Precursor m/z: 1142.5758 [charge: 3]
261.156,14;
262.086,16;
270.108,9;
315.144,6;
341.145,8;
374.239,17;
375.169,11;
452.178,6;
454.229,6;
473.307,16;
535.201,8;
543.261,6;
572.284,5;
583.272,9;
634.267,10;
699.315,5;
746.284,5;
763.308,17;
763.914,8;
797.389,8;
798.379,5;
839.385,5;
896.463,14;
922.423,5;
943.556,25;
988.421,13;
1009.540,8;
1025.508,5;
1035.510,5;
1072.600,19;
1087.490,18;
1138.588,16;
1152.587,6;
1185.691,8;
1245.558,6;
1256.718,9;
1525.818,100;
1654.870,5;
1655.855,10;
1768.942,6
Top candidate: NM[+15.9949]LC[+57.0215]VEPGAVGTWQVLEPGDALEGAQTIVLGGK [99%]
Elemental formula: C149H241N39O49S2; Precursor mass error: +1.4 ppm; Bonds covered: 17 of 32; Measured neutral mass: 3424.706 Da; Order not shown by the fragments: N1-M2, P7-A9, G11-T12, W13-L16, P18-D20, G24-I28, G31-K33
Ions assigned:
261.156,14 y3;
262.086,16 b2;
270.108,9 internal PGD;
315.144,6 internal WQ;
341.145,8 internal PGDA;
374.239,17 y4;
375.169,11 b3;
452.178,6 ?;
454.229,6 internal PGDAL;
473.307,16 y5;
535.201,8 b4;
543.261,6 ?;
572.284,5 ?;
583.272,9 internal PGDALE;
634.267,10 b5;
699.315,5 b6-CH4SO;
746.284,5 b6-NH3;
763.308,17 b6;
763.914,8 ?;
797.389,8 ?;
798.379,5 ?;
839.385,5 ?;
896.463,14 ?;
922.423,5 ?;
943.556,25 y10;
988.421,13 b9;
1009.540,8 ?;
1025.508,5 ?;
1035.510,5 ?;
1072.600,19 y11;
1087.490,18 b10;
1138.588,16 ?;
1152.587,6 ?;
1185.691,8 y12;
1245.558,6 b12;
1256.718,9 y13;
1525.818,100 y16;
1654.870,5 y17;
1655.855,10 ?;
1768.942,6 ?

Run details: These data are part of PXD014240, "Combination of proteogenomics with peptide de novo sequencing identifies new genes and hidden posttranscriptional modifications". Sample origin: Sordaria macrospora. Experimental condition: strain: R19027 (wild type); genotype: wild type; genome: PRJNA391581; material: mycelium; time: 7 days; medium: BMM liquid medium; method: trypsin digestion, pH 8. Protein digestion was performed with trypsin.